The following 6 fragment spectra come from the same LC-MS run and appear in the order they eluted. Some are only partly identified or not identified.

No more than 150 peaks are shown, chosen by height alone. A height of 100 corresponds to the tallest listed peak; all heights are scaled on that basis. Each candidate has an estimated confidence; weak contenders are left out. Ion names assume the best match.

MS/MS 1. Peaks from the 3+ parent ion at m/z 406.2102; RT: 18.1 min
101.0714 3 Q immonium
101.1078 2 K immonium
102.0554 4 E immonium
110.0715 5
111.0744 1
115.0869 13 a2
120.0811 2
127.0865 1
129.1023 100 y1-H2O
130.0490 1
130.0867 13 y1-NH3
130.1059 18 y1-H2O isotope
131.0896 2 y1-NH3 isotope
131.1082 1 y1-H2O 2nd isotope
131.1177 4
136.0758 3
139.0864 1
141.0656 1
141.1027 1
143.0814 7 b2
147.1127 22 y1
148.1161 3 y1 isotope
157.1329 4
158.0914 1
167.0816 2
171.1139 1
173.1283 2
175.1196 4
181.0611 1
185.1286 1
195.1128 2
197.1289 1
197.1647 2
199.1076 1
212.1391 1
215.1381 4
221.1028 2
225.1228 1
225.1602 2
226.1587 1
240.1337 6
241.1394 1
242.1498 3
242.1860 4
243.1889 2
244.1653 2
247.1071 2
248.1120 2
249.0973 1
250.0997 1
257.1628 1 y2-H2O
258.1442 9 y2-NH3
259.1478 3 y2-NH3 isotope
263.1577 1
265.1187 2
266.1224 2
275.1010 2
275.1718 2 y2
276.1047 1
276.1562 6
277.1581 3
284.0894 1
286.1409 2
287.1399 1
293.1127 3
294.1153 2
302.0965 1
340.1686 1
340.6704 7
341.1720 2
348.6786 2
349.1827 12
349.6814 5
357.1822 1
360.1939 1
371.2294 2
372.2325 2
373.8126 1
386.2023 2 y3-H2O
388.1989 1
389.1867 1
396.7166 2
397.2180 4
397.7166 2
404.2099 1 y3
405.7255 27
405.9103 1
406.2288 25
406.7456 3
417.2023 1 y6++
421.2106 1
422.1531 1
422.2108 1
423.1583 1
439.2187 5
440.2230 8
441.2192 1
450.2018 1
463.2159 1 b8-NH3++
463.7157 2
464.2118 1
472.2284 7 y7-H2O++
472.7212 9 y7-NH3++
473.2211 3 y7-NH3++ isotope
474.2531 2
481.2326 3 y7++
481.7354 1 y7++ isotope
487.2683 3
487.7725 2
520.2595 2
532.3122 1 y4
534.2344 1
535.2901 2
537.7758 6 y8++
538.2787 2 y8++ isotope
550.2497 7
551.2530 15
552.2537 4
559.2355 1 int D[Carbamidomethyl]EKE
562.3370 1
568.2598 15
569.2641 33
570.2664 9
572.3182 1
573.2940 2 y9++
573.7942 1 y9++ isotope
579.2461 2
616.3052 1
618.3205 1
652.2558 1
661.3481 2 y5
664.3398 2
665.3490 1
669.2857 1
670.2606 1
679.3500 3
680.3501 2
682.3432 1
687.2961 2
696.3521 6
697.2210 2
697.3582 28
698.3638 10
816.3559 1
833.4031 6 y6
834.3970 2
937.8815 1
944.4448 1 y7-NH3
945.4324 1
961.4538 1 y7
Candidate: AALQD[Carbamidomethyl]EKEQK (confidence 0.65); or AALQDE[Carbamidomethyl]KEQK (confidence 0.05)

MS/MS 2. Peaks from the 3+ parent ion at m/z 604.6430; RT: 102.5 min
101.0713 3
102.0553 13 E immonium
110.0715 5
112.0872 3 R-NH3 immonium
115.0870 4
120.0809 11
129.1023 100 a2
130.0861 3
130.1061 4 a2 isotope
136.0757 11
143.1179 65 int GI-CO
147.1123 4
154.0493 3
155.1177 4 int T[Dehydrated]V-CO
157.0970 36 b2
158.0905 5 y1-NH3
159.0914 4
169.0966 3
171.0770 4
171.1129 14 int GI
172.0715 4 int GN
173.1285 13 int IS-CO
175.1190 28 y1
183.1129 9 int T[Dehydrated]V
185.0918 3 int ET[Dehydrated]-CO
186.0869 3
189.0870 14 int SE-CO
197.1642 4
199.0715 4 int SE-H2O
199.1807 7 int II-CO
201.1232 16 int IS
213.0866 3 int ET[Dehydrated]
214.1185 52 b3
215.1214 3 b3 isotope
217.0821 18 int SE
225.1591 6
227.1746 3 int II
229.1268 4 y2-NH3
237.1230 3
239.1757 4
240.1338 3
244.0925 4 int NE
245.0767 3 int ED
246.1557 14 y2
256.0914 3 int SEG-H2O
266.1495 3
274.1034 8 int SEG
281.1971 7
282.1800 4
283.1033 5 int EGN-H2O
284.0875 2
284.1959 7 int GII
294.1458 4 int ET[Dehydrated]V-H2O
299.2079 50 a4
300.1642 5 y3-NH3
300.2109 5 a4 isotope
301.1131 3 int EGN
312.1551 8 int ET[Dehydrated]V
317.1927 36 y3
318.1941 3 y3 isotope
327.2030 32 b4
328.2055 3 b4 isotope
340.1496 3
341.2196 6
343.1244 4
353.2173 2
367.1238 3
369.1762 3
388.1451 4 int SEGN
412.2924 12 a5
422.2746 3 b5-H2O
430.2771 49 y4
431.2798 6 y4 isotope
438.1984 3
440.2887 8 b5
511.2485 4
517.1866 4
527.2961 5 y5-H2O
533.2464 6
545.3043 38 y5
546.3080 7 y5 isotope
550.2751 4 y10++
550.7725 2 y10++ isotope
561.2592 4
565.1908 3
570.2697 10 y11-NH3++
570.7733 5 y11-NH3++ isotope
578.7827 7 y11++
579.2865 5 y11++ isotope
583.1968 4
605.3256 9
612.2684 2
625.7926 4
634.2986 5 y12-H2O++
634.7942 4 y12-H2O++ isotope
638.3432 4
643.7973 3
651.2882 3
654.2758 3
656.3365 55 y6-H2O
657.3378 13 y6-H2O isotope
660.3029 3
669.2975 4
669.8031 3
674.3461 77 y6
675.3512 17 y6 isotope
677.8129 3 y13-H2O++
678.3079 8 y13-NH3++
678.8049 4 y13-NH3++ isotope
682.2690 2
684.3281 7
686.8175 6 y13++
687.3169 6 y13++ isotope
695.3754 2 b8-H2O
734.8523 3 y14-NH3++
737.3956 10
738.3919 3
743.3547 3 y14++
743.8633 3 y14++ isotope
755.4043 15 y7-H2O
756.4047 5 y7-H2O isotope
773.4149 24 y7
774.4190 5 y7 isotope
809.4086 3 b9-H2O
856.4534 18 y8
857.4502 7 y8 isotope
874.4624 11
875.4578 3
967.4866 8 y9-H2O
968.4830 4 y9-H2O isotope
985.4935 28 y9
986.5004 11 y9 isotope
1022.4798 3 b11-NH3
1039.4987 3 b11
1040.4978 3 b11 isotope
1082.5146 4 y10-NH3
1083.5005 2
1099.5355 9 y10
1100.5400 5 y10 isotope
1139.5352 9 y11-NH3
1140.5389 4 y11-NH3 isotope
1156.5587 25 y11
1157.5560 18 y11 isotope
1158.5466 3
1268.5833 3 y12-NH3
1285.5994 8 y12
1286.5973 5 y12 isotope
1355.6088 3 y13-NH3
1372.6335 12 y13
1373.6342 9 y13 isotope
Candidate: GVGIISEGNET[Dehydrated]VEDIAAR (confidence 0.60); or GVGIISEGNE[Dehydrated]TVEDIAAR (confidence 0.25)

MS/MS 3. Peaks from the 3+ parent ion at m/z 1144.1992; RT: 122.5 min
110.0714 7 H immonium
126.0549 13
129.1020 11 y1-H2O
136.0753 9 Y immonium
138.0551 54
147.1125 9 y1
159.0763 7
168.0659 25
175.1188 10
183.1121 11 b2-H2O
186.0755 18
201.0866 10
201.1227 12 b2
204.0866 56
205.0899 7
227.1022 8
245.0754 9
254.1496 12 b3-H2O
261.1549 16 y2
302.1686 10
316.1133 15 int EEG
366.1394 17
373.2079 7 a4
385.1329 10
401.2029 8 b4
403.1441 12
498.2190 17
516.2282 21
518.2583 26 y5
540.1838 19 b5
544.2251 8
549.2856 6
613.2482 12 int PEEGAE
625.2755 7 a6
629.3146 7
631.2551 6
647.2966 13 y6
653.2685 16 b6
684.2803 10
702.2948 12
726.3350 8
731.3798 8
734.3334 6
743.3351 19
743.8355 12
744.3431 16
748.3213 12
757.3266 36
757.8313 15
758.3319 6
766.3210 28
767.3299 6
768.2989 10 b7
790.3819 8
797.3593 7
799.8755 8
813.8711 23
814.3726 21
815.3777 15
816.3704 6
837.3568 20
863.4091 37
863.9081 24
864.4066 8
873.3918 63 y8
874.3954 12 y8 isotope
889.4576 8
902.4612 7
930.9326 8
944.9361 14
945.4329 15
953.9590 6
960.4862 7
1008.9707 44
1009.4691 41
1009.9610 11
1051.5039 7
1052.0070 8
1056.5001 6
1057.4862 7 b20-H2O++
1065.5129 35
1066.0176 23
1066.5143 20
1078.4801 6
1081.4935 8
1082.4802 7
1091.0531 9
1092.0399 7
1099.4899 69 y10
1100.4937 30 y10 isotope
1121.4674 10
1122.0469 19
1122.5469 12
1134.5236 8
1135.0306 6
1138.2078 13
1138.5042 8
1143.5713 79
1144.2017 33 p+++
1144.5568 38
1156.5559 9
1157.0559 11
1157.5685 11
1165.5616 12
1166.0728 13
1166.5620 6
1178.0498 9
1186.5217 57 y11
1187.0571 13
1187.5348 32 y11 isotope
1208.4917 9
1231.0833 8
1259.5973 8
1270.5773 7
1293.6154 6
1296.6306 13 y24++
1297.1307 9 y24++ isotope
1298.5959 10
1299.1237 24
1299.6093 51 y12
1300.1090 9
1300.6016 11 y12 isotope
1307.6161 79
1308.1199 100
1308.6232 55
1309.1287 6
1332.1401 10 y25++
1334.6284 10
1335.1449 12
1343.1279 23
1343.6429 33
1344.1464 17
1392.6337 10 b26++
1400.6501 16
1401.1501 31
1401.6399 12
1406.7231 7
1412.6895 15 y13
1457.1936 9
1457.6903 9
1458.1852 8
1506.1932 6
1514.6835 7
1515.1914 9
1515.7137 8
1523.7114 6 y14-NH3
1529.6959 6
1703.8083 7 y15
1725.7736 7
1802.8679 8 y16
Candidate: LSAEDLDAPGSPNSHIVYQLLSPEPEEGAENK and an aluminium ion in place of three protons (+23.958 Da), position not fixed by the fragments (confidence 0.90)

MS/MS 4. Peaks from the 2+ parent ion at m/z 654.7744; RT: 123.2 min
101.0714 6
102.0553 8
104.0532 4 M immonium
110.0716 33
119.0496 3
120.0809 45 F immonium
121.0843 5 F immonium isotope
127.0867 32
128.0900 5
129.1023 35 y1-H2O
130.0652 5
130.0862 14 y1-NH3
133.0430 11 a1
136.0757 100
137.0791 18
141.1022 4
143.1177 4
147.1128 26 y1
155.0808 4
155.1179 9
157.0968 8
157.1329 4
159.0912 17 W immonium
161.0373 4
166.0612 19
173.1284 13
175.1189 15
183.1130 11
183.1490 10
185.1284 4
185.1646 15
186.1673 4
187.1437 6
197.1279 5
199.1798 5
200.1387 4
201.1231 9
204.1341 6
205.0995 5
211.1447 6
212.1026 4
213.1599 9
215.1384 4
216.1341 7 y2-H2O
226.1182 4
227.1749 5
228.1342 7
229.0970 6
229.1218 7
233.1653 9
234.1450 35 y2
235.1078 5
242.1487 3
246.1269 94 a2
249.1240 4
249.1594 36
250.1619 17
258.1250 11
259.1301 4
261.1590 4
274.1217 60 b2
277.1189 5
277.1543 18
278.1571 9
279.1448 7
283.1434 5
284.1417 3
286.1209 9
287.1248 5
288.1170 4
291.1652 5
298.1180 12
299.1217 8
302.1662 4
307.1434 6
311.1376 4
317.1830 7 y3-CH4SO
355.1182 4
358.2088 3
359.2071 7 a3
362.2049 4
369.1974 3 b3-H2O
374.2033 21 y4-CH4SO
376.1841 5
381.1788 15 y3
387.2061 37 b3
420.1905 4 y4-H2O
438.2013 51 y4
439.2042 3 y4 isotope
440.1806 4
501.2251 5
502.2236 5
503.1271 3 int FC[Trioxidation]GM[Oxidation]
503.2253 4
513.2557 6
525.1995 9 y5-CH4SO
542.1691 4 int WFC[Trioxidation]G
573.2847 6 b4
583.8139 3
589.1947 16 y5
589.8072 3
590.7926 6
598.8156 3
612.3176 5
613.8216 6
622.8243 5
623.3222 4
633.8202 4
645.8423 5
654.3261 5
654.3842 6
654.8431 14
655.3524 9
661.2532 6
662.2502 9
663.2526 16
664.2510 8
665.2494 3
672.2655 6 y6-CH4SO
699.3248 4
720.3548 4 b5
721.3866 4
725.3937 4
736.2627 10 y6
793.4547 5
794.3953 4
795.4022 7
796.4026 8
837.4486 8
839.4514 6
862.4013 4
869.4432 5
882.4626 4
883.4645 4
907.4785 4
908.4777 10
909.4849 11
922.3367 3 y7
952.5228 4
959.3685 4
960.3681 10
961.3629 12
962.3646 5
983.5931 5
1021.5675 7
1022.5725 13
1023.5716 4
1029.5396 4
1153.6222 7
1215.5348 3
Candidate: C[Carbamidomethyl]LLWFC[Trioxidation]GM[Oxidation]SK (confidence 0.90)
Elemental formula: C56H85N13O17S3 | Precursor mass error: -0.5 ppm | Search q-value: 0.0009

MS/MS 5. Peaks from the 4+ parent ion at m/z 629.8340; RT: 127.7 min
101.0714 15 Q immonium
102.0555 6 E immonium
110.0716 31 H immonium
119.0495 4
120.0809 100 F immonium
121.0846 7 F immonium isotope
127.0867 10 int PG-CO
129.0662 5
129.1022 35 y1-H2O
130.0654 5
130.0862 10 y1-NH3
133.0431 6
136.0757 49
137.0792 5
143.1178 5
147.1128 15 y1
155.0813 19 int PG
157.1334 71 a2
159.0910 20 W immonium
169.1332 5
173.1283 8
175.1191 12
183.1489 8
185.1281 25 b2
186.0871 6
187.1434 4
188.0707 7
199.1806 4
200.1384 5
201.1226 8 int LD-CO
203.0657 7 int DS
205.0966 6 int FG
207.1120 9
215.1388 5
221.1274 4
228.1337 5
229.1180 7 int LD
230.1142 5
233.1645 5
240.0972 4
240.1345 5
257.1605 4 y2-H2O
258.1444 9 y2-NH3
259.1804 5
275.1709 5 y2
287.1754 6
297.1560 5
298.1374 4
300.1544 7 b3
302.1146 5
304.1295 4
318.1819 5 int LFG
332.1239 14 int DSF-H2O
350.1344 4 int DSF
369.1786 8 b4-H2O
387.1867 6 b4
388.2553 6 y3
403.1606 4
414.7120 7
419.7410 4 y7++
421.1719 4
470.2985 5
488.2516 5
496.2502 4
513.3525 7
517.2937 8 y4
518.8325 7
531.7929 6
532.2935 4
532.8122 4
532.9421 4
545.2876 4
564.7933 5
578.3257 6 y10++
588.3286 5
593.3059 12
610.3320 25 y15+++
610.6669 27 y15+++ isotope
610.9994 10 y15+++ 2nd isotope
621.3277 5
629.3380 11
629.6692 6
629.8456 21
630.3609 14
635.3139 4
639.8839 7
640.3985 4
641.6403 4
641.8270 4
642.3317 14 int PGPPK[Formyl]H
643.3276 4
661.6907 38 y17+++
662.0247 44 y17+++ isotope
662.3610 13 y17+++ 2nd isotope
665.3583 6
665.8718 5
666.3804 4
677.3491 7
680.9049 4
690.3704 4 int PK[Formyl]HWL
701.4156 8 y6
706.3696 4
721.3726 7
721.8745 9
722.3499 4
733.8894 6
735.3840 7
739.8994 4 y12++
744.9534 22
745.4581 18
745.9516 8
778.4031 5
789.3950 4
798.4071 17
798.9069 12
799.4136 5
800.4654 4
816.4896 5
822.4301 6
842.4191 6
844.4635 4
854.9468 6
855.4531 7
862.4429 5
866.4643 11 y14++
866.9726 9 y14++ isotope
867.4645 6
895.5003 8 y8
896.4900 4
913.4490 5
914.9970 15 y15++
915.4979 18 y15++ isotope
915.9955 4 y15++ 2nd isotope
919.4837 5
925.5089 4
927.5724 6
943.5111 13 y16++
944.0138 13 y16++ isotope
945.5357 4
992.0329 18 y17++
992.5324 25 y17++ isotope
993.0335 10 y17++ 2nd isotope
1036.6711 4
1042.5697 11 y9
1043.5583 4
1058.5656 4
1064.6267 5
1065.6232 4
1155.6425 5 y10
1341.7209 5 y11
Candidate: ALDSFPGPPK[Formyl]HWLFGHALEIQK (confidence 0.85)
Elemental formula: C120H174N30O30 | Precursor mass error: +2.3 ppm | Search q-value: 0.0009

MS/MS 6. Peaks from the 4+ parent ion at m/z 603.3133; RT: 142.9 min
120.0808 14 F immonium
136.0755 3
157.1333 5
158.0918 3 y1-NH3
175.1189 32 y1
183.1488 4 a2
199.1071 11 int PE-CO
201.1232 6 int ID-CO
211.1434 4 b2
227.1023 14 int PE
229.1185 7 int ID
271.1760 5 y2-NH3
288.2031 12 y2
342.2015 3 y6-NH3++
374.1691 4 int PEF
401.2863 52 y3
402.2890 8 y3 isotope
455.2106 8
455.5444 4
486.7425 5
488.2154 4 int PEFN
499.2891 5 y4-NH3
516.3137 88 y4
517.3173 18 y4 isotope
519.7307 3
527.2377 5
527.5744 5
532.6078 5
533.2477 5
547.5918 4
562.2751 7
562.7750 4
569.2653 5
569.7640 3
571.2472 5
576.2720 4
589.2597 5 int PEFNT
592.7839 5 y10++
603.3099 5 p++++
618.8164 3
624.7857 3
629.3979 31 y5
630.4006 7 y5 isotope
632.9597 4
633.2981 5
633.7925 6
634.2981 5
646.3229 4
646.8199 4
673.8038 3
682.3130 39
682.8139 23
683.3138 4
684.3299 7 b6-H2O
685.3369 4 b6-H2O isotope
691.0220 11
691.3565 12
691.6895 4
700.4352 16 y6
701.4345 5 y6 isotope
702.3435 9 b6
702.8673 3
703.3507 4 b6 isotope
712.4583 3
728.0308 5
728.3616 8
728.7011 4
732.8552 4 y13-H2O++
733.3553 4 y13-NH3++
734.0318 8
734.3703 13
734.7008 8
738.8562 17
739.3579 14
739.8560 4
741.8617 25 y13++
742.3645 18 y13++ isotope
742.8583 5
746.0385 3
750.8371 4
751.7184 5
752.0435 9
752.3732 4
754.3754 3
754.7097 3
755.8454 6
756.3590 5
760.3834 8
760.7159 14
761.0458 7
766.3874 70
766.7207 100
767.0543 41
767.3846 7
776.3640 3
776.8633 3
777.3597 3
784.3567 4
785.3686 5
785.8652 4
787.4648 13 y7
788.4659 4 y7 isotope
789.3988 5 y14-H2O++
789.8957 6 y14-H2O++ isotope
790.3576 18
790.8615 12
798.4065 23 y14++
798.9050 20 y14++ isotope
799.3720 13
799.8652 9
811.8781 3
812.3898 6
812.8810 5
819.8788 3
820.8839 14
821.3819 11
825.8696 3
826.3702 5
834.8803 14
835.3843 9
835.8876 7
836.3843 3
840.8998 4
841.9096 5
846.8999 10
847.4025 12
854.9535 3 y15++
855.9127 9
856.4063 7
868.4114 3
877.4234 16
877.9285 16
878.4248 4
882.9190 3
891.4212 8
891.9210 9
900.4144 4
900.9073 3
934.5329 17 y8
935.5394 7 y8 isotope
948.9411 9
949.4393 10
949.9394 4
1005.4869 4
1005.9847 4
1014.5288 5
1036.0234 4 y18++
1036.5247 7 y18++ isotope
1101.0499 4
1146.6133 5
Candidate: IPEFNTIIGQLPDFSAIDLIR with a calcium ion in place of two protons (+37.947 Da) (unlocalised) (confidence 0.90)

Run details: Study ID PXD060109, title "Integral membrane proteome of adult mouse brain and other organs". In terms of species, the sample is from Mus musculus. Recorded for this sample: genotype: wild type; material: kidney; extract: integral membrane fraction (carbonate-extracted); time: adult. Proteolysis: trypsin.